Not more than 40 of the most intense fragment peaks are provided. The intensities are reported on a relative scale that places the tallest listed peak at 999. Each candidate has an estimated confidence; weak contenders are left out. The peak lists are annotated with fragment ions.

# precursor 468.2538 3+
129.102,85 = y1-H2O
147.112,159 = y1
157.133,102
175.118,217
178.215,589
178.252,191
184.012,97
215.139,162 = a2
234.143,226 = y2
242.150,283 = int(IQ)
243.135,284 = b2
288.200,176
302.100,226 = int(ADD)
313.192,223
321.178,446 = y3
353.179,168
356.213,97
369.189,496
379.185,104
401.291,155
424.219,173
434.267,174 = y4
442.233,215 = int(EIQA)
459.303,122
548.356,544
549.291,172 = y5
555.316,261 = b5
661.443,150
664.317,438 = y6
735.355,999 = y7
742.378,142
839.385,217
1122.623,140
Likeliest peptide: LEIQAIADDISSK - confident
PTMs: none
Formula: C60H103N15O23
Backbone bonds with an ion: 9 of 12
Neutral mass: 1401.740 Da
Another precursor seems to contribute: DKLEQQLFLIR, charge 3, m/z 468.27; its peaks: y1 175.118; y3 401.291; y4 548.356; y5 661.443; b6 742.378

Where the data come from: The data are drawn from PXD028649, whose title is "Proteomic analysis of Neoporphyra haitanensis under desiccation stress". The sample was sourced from Pyropia haitanensis. Conditions of this sample: material: thalli; treatment: hydrated (control). Proteolysis was carried out with trypsin. Instrument: Orbitrap Fusion Lumos, HCD.